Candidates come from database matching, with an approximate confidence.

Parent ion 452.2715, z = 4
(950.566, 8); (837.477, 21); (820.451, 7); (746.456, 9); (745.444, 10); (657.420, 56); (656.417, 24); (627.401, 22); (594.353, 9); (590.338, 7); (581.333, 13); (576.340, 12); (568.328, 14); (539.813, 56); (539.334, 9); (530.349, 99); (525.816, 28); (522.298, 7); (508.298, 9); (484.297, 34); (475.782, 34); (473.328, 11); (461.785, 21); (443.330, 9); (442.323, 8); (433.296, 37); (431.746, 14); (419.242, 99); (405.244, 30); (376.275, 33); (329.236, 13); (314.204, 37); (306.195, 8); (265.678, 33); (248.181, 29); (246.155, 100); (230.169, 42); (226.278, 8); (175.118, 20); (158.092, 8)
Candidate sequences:
- [TMT6plex]-RPAGPELQTPPGK[TMT6plex] - 0.99
Modifications: a TMT 6/10/11-plex tag on the N-terminus and a TMT 6/10/11-plex tag on K13
Calculated monoisotopic mass: 1805.0565 Da
Mass error: +0.2 ppm
Share of listed intensity explained: 54%
Cleavages seen: 8 of 12
From protein: Inner nuclear membrane protein Man1 (LEMD3, Q9Y2U8)
Taxon: Homo sapiens
Observed mass: 1805.057 Da
Residues whose order the peaks leave open: R1-G4, P5-E6
Peak identities: 230.169: intact tag | 265.678: y3++ | 306.195: b4++ | 314.204: y4++ | 376.275: y1 | 419.242: b6++ | 433.296: y2 | 475.782: b7++ | 530.349: y3 | 539.813: b8++ | 581.333: b9-H2O++ | 590.338: b9++ | 594.353: b4-NH3 | 627.401: y4 | 820.451: b6-NH3 | 837.477: b6 | 950.566: b7

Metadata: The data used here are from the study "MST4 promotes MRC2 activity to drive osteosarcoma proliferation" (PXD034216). Taxonomy: Homo sapiens. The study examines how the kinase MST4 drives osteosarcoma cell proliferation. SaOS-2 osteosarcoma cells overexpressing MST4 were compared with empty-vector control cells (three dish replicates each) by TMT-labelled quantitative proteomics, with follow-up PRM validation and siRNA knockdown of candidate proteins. Sample details: strain: SaOS-2; material: osteosarcoma cells; tmt mix: MST4 overexpression and empty vector control, three replicates each. The protease here was trypsin. For these measurements the instrument was Orbitrap Fusion and fragmentation was done by HCD.